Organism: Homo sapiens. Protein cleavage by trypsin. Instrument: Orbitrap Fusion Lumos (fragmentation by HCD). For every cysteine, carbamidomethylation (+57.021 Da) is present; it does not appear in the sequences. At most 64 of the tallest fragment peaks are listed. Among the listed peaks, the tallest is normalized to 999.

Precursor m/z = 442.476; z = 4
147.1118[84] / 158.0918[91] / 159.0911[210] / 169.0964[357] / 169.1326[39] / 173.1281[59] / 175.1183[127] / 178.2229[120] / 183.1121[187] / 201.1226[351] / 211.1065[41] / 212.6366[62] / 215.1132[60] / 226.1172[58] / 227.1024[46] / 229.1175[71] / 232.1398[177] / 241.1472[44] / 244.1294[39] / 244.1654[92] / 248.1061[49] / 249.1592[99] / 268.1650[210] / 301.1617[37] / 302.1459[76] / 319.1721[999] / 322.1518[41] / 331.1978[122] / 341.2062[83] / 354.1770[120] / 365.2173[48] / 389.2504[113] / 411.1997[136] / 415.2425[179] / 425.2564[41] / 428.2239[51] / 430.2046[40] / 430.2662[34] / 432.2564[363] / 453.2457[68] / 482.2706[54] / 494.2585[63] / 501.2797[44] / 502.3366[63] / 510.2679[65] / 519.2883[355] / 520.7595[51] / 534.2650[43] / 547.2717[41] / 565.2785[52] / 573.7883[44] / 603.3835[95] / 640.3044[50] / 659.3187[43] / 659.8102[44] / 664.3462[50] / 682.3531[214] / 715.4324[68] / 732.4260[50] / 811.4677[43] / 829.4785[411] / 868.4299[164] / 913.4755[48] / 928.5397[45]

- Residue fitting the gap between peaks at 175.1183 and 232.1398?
  The spacing of 57.0215 matches glycine (G), whose residue mass is 57.0215.

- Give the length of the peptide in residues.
  14 residues in total.

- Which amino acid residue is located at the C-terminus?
  Arginine, written R.

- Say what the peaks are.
  158.0918: a2
159.0911: imm. W
173.1281: internal SL-CO
175.1183: y1
183.1121: internal SL-H2O
201.1226: internal SL
211.1065: internal VE-H2O
215.1132: y2-NH3
229.1175: internal VE
232.1398: y2
244.1294: internal DK
301.1617: y3-H2O
302.1459: y3-NH3
319.1721: y3
411.1997: b3-NH3
428.2239: b3
430.2046: internal DKW
432.2564: y4
501.2797: y5-H2O
510.2679: b4-NH3
519.2883: y5
534.2650: b8-H2O(2+)
547.2717: y9-H2O(2+)
565.2785: internal KWYS
659.3187: b10-H2O(2+)
659.8102: b10-NH3(2+)
664.3462: y6-H2O
682.3531: y6
868.4299: y7

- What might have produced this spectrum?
  QGK[GG]VEDKWYSLSGR - 0.98

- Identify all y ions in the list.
  y1, y2, y3, y4, y5, y6 and y7.

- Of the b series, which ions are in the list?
  b3.

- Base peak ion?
  m/z 319.1721 is identified as y3, representing the last 3 residues (SGR), charge 1+.